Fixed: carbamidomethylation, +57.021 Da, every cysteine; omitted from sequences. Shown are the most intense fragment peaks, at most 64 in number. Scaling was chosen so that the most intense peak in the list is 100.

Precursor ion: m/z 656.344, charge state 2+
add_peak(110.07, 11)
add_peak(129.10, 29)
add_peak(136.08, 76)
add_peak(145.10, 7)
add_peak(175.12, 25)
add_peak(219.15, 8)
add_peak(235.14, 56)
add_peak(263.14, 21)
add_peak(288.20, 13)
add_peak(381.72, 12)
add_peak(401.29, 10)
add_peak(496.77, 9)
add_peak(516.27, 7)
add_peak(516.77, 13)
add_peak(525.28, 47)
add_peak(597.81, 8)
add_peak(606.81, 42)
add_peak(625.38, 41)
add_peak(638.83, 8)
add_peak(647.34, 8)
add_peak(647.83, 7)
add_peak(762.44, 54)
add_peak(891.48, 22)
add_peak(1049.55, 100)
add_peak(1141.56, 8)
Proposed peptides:
1. VYGTEHSHILR, 0.99
Mods: none; Formula: C58H90N18O17; Backbone bonds with an ion: 9 of 10; Neutral mass: 1310.673 Da
Annotated peaks: 110.07 -> immonium H | 136.08 -> immonium Y | 175.12 -> y1 | 235.14 -> a2 | 263.14 -> b2 | 288.20 -> y2 | 381.72 -> y6(2+) | 401.29 -> y3 | 496.77 -> y8(2+) | 516.27 -> y9-18(2+) | 516.77 -> y9-17(2+) | 525.28 -> y9(2+) | 597.81 -> y10-18(2+) | 606.81 -> y10(2+) | 625.38 -> y5 | 647.34 -> precursor-18(2+) | 647.83 -> precursor-17(2+) | 762.44 -> y6 | 891.48 -> y7 | 1049.55 -> y9

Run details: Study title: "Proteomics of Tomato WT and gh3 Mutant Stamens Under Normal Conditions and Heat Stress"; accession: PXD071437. Taxon: Solanum lycopersicum. Proteomes of tomato Micro-Tom wild type and gh3 mutant stamens are compared. Stamens from 10 mm buds were sampled under normal conditions and after 5 days of heat stress. The design tests genotype and heat effects. Experimental condition: strain: Micro-Tom; material: stamens from 10 mm floral buds. Enzyme: trypsin. Measurements were performed with Q Exactive as the instrument.